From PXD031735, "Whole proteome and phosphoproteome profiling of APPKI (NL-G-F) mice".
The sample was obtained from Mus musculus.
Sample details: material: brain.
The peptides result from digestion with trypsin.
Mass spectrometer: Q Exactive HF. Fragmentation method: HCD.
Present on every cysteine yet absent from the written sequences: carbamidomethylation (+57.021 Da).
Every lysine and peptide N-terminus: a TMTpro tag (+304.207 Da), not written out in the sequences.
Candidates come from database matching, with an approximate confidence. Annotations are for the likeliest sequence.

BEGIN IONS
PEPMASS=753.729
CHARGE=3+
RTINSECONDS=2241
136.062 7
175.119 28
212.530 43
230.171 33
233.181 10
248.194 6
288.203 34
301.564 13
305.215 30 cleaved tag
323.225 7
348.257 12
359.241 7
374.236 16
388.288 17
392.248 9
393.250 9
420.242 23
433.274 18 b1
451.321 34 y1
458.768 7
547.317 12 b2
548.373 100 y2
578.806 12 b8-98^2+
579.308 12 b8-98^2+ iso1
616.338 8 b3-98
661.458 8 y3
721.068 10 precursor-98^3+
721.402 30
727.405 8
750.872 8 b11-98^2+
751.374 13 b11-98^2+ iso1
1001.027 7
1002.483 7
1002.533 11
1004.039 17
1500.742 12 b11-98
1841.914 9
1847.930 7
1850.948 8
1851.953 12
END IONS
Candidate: QNS[+79.9663]ATRPDNTEIPK
P(correct): 80%
Could also be: QNSAT[+79.9663]RPDNTEIPK 20%